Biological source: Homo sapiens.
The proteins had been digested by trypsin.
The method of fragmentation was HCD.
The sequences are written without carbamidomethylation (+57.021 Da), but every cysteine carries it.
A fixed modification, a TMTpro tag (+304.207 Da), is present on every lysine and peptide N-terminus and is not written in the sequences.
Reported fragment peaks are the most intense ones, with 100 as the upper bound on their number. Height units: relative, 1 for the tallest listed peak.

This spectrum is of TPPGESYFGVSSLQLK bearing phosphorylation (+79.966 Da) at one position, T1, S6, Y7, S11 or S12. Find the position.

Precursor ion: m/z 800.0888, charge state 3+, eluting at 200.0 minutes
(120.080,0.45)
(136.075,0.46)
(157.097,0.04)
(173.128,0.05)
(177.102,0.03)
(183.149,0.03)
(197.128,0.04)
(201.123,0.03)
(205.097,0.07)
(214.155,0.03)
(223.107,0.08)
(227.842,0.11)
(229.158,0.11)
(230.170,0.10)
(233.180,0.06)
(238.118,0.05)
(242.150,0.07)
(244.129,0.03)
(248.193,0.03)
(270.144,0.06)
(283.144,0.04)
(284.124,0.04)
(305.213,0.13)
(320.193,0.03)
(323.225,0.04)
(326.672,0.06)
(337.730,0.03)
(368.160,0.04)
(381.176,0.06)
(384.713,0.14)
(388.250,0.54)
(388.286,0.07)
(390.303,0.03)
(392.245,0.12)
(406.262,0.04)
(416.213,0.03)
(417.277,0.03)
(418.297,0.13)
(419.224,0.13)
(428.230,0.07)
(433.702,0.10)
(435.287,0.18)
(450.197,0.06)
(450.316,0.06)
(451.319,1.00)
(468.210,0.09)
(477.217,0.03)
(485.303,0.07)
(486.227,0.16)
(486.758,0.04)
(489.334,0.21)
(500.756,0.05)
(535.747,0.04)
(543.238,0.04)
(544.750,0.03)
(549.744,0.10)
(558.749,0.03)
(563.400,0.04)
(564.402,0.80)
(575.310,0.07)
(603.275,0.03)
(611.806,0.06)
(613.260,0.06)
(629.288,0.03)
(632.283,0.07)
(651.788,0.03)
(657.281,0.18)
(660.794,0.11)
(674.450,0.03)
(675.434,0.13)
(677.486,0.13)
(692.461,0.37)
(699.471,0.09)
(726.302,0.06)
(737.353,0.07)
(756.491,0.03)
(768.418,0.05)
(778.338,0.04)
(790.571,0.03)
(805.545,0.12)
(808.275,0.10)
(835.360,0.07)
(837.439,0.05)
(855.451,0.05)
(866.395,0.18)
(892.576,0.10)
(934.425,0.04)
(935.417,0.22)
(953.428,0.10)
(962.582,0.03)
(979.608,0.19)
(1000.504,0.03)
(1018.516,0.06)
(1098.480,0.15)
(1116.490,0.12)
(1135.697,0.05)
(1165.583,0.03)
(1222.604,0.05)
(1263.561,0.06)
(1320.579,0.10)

The peptide is T(ph)PPGESYFGVSSLQLK; the site is T1. What is seen for b1 at 486.227, b4 at 737.353 and b5 at 866.395 fits T1 and does not fit S6. The signal assigned to b1 at 486.227, b5 at 866.395 and b6 at 953.428 is compatible with T1 and not with Y7. Modification at T1 explains b1 at 486.227, b5 at 866.395 and y6 at 979.608; modification at S11 does not.

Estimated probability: 99%
Fragment matches: y1 +K = 451.319 | y2 +L = 564.402 | y3 +Q = 692.461 | y4 +L = 805.545 | y5 +S = 892.576 | y6 +S = 979.608 | y8 +GV = 1135.697 | b1 +T(ph) = 486.227 | b4 +PPG = 737.353 | b5 +E = 866.395 | b6 +S = 953.428 | b7 +Y = 1116.490 | b8 +F = 1263.561 | b9 +G = 1320.579 | y3-H2O = 674.450 | y3-NH3 = 675.434 | y6-NH3 = 962.582 | b2-H3PO4 = 485.303 | b5-H3PO4 = 768.418 | b6-H3PO4 = 855.451 | b6-H2O = 935.417 | b7-H3PO4 = 1018.516 | b7-H2O = 1098.480 | b8-H3PO4 = 1165.583 | b9-H3PO4 = 1222.604 | internal GV = 157.097 | internal SL-CO = 173.128 | internal FG-CO = 177.102 | internal SL = 201.123 | internal FG = 205.097 | internal LQ-CO = 214.155 | internal LQ = 242.150 | internal GVS = 244.129 | internal PGE = 284.124 | internal YFG = 368.160 | internal PPGE = 381.176 | internal SSLQ = 416.213 | internal PPGES = 468.210 | Imm-F = 120.080 | Imm-Y = 136.075 | intact tag = 305.213